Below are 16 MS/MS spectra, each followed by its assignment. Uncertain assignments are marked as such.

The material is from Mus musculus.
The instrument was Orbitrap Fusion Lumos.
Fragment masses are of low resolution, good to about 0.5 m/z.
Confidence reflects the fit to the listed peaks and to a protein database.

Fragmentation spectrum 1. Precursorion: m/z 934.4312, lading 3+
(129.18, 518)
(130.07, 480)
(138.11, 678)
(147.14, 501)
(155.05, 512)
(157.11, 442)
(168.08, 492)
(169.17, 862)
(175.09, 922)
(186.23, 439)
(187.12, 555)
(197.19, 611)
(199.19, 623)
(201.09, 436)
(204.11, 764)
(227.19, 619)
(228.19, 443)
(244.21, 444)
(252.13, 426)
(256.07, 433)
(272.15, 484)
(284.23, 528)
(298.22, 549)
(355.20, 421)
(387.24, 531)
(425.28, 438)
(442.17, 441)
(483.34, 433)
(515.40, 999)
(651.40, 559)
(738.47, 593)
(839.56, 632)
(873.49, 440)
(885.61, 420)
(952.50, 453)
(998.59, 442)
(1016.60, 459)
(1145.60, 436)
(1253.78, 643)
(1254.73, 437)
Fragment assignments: no ion series assigned
Sequence: not identified

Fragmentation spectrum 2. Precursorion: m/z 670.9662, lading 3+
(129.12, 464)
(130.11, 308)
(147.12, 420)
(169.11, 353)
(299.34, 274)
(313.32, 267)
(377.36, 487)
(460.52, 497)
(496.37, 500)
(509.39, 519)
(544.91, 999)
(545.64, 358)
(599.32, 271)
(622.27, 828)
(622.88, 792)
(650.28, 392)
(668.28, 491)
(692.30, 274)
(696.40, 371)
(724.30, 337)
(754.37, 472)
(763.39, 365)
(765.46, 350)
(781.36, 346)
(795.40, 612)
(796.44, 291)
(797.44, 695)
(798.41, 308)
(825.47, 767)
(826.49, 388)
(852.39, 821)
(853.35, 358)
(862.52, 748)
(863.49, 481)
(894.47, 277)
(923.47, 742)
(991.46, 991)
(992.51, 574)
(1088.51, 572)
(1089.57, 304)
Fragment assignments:
a1 or y1-H2O 129.12
y1 147.12
y9++ 496.37
y10++ 544.91
b5-H2O 650.28
b5 668.28
y6 724.30
b7-H3PO4 754.37
b6 781.36
y7 795.40
y7 M+1 796.44
b8-H3PO4 825.47
b8-H3PO4 M+1 826.49
b7 852.39
b7 M+1 853.35
y8 894.47
b8 923.47
y9 991.46
y9 M+1 992.51
y10 1088.51
y10 M+1 1089.57
Sequence: RQS(+79.97)ESIAAPPVASEDMDK, probable, 85% or RQSES(+79.97)IAAPPVASEDMDK, outside chance, 10%
Too few site-determining ions to place the modification firmly.
Chemical formula: C79H132N23O34PS
Backbone bonds with an ion: 9 of 17
Stretches of unproven order: R1-S5, S13-D17

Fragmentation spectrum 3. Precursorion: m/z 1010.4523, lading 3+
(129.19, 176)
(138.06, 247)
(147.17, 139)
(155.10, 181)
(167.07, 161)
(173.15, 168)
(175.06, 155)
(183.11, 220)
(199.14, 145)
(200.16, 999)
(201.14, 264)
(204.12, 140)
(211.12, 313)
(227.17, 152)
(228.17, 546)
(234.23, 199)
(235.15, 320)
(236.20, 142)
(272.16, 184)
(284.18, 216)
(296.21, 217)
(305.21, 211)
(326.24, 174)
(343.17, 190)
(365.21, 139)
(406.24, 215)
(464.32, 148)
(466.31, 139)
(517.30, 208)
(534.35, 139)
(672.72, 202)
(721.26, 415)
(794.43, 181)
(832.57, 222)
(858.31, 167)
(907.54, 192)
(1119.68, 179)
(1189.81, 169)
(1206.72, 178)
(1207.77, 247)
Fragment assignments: no ion series assigned
Sequence: unassigned

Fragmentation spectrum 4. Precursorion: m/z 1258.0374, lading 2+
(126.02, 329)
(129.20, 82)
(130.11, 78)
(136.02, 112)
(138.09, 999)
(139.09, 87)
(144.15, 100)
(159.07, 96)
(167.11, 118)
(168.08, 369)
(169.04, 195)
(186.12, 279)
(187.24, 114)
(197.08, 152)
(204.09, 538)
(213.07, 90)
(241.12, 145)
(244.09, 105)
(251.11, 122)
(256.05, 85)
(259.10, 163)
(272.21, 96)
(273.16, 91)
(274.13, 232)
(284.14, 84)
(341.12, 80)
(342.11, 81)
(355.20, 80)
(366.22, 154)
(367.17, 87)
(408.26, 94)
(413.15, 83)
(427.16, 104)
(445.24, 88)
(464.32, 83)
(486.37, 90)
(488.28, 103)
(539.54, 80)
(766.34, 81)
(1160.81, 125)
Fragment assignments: no ion series assigned
Sequence: unknown

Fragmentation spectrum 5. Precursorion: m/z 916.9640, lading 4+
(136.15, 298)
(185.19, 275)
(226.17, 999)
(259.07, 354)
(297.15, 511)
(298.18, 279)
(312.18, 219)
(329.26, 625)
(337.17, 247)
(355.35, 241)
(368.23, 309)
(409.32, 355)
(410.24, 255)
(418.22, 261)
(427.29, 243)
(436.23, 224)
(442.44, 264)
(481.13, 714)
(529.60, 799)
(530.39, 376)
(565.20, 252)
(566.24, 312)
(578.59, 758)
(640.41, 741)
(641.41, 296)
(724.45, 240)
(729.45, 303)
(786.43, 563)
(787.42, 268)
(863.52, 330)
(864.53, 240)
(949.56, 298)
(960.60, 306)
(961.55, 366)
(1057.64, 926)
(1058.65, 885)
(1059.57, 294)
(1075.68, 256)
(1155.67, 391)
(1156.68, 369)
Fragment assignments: no ion series assigned
Sequence: no peptide assigned

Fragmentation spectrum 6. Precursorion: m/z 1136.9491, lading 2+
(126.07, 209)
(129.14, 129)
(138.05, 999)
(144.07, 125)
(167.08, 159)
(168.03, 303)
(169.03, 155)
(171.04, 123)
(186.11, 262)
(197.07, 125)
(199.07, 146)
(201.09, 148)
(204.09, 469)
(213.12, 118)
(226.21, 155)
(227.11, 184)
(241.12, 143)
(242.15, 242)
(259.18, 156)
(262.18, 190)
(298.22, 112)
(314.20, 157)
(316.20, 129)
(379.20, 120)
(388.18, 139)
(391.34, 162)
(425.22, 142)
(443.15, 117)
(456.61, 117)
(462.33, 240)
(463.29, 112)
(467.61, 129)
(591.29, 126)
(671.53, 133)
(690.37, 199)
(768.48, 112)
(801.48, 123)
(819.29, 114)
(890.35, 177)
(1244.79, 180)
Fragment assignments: no ion series assigned
Sequence: unknown

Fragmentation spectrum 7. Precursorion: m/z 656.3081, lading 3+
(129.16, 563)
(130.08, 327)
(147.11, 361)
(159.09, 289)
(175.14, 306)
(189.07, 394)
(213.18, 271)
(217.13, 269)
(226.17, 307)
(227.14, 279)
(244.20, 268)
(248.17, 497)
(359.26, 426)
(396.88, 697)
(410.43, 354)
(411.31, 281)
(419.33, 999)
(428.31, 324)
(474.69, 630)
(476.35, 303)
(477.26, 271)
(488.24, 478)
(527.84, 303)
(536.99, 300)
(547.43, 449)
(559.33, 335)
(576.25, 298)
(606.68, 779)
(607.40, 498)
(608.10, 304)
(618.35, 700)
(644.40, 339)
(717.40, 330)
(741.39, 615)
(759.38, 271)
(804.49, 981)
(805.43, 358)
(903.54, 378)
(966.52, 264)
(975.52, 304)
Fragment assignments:
y1-H2O 129.16
y1 147.11
a2 189.07
b2 217.13
y2 248.17
y7++ or y3-H2O 359.26
y4 476.35
b4 488.24
y5 547.43
y6 618.35
y7 717.40
b7-H3PO4 741.39
y8 804.49
y8 M+1 805.43
y9 903.54
b9-H3PO4 966.52
Sequence: SEDRPSS(+79.97)PQVSVAAVETK, favoured, 70% or SEDRPS(+79.97)SPQVSVAAVETK, outside chance, 25%
Too few site-determining ions to place the modification firmly.

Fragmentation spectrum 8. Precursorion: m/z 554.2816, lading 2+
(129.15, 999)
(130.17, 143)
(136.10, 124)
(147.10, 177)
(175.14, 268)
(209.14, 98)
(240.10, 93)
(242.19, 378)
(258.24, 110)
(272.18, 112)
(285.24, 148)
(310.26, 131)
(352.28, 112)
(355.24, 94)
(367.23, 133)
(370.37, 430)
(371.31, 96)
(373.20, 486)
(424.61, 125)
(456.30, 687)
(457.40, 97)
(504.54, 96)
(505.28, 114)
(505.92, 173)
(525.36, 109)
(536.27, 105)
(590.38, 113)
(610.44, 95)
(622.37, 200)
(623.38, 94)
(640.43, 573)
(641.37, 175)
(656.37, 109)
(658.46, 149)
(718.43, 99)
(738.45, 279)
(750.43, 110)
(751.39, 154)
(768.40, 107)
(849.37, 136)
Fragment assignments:
y1 175.14
b2 242.19
y2-H2O 258.24
b3-H2O 352.28
y3-H2O 355.24
b3 370.37
b3 M+1 371.31
y3 373.20
y4-H3PO4 456.30
y4-H3PO4 M+1 457.40
p-H3PO4++ 505.28
b5-H2O or y4-H2O 536.27
y6-H3PO4 640.43
b6-NH3 718.43
y6 738.45
y7-H3PO4 768.40
y7-NH3 849.37
Sequence: LKQPST(+79.97)PTR, favoured, 65% or LKQPS(+79.97)TPTR, outside chance, 30%
Too few site-determining ions to place the modification firmly.

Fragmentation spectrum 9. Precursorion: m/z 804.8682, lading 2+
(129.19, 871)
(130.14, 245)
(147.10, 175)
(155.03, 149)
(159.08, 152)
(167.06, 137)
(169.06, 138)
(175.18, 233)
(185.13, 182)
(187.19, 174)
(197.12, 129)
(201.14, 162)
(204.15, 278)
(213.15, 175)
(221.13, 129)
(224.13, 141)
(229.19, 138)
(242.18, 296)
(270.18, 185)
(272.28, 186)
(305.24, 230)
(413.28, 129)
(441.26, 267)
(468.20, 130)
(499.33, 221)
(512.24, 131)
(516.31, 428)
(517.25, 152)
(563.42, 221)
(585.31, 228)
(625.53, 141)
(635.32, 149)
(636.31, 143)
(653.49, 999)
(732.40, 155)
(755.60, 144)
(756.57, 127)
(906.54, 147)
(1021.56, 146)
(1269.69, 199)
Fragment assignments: no ion series assigned
Sequence: unidentified

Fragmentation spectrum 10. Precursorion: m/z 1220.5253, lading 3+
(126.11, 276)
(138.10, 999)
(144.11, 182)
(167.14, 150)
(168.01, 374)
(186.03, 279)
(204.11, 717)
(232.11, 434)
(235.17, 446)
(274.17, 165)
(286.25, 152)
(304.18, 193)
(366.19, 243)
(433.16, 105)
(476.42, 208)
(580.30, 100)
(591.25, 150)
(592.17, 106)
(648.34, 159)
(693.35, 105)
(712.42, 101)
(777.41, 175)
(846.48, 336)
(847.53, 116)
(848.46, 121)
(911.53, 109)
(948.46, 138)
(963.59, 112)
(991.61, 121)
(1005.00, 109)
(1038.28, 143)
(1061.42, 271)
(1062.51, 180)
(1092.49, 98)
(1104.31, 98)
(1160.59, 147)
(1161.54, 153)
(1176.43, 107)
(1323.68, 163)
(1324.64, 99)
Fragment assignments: no ion series assigned
Sequence: none found

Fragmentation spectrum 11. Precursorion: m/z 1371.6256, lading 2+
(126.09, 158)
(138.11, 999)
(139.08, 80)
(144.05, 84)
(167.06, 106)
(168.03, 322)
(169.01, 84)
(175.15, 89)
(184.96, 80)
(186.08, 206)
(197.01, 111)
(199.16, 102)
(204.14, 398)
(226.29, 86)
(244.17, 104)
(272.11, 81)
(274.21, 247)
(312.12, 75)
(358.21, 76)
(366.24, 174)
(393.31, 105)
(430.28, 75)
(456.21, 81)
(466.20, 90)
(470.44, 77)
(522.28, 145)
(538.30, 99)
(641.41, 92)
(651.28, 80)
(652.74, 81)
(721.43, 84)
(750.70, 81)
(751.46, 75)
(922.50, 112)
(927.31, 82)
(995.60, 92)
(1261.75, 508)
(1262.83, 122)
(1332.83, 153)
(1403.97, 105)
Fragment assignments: no ion series assigned
Sequence: no peptide assigned

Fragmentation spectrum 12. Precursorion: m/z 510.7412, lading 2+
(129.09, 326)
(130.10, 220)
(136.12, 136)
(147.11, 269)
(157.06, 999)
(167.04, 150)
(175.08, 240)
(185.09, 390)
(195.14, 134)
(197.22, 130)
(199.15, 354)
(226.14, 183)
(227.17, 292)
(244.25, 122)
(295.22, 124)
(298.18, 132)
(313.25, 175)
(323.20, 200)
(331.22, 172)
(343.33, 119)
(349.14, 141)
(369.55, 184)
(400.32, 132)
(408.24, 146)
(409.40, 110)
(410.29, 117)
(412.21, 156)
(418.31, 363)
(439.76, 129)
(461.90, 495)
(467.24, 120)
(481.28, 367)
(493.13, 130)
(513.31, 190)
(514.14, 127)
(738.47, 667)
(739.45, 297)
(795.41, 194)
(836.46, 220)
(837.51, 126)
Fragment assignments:
y1-H2O 129.09
y1 147.11
a2 157.06
b2-H2O 167.04
b2 185.09
y3-H2O 313.25
y3 331.22
y4-H3PO4 400.32
b4 410.29
y8-H3PO4++ 418.31
p-H3PO4++ 461.90
y8++ 467.24
y5-H3PO4 513.31
y7-H3PO4 738.47
y7 836.46
y7 M+1 837.51
Sequence: SPPQIS(+79.97)PSK, probable, 95%
Chemical formula: C41H70N11O17P
Backbone bonds with an ion: 5 of 8
Stretches of unproven order: P3-Q4, I5-S6, P7-S8

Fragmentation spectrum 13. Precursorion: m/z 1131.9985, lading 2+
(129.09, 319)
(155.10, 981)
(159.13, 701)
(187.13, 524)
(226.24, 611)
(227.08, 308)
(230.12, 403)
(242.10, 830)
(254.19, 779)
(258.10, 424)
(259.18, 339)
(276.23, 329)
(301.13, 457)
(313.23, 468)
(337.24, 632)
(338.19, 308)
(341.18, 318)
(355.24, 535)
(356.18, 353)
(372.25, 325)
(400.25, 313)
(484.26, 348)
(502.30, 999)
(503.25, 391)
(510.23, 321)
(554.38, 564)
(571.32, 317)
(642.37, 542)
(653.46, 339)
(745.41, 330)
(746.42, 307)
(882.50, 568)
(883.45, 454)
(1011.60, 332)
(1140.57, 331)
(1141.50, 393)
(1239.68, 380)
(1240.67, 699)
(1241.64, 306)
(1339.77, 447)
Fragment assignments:
y1-H2O 129.09
a2 159.13
b2 187.13
y2 276.23
y4 502.30
y4 M+1 503.25
y5-H3PO4 571.32
y6-H3PO4 642.37
y7-H3PO4 745.41
y8-H3PO4 882.50
y10-H3PO4 1140.57
Sequence: SVSPGVTQAVVEEHCAS(+79.97)PEEK, secure, 98%
Chemical formula: C91H148N25O38PS
Backbone bonds with an ion: 3 of 20
Stretches of unproven order: S1-V2, S3-S17, P18-E19, E20-K21

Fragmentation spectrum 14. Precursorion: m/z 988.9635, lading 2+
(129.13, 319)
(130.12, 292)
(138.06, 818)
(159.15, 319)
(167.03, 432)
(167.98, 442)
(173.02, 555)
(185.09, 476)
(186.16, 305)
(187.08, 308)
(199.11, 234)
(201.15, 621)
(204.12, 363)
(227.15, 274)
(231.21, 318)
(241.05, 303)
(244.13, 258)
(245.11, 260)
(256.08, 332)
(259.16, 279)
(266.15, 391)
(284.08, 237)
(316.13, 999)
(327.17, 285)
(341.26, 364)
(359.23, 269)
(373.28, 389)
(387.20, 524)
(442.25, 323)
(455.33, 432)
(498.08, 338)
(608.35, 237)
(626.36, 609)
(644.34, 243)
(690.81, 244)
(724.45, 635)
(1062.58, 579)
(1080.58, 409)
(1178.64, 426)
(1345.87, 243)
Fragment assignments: no ion series assigned
Sequence: unassigned

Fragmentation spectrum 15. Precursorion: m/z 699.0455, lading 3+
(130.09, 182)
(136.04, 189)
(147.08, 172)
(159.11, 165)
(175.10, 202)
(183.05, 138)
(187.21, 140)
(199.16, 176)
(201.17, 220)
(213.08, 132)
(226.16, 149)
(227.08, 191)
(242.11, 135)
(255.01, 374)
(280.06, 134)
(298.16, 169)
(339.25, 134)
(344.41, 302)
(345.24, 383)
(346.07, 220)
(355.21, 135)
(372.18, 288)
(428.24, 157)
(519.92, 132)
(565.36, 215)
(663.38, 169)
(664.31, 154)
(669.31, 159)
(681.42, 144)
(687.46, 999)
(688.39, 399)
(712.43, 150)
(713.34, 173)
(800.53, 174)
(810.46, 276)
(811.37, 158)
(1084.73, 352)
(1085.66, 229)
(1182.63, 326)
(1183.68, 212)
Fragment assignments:
y1-NH3 130.09
y1 147.08
b3-H3PO4 339.25
y7++ 344.41
y3 345.24
y4-H2O 428.24
b5-H3PO4 565.36
b5 663.38
y7-H2O 669.31
y7 687.46
y7 M+1 688.39
b6-H3PO4 712.43
y8 800.53
b6 810.46
b6 M+1 811.37
b10-H3PO4 1084.73
b10-H3PO4 M+1 1085.66
b10 1182.63
b10 M+1 1183.68
Sequence: RLS(+79.97)LLFLGSDIIPGSTPTK, secure, 99%
Chemical formula: C92H156N23O30P
Backbone bonds with an ion: 7 of 18
Stretches of unproven order: R1-L5, L7-D10, P13-T16, P17-T18

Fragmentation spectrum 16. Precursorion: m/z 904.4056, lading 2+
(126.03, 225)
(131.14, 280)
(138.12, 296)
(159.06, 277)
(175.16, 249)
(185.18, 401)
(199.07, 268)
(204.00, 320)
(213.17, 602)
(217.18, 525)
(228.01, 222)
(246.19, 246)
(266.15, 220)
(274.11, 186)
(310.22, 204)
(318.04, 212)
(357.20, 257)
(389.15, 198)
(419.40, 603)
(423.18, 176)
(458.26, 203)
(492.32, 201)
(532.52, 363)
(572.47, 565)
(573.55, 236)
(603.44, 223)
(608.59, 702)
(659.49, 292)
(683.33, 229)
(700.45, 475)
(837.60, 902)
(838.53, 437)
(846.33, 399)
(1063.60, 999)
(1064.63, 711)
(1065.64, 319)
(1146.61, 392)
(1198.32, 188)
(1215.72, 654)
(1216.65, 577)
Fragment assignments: no ion series assigned
Sequence: not identified